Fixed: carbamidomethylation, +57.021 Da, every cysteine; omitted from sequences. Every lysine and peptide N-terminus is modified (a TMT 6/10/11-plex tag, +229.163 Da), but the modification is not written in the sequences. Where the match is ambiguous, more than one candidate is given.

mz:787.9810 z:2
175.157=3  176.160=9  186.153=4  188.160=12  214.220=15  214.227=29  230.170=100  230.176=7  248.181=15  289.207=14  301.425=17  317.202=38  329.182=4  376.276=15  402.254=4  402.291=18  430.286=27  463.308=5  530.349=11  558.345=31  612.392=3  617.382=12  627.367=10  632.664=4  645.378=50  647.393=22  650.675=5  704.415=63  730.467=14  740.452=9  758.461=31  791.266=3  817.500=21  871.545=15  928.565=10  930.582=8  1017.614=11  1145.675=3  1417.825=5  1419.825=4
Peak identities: 376.276 -> y1 +K, 463.308 -> y2 +S, 647.393 -> y4 +PS, 704.415 -> y5 +G, 817.500 -> y6 +L, 930.582 -> y7 +L, 1017.614 -> y8 +S, 1145.675 -> y9 +Q, 317.202 -> b1 +S, 430.286 -> b2 +L, 558.345 -> b3 +Q, 645.378 -> b4 +S, 758.461 -> b5 +L, 871.545 -> b6 +L, 928.565 -> b7 +G, 627.367 -> b4-H2O, 740.452 -> b5-H2O, 289.207 -> a1, 402.291 -> a2, 530.349 -> a3, 617.382 -> a4, 730.467 -> a5, 329.182 -> int. LQS, 230.170 -> tag ion
Likeliest peptide: SLQSLLGPSSK [99%]
Modified residues: only the fixed ones | Elemental formula: C64[13C]8H125N15[15N]2O21 | Theoretical neutral mass: 1573.9445 Da | Order not fixed by the main ion series: P8-S9

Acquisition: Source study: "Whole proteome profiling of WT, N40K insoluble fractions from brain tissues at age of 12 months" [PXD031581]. The sample under study is from Mus musculus. The digestion used trypsin. The mass spectrometer used was Q Exactive HF, with HCD as the fragmentation method.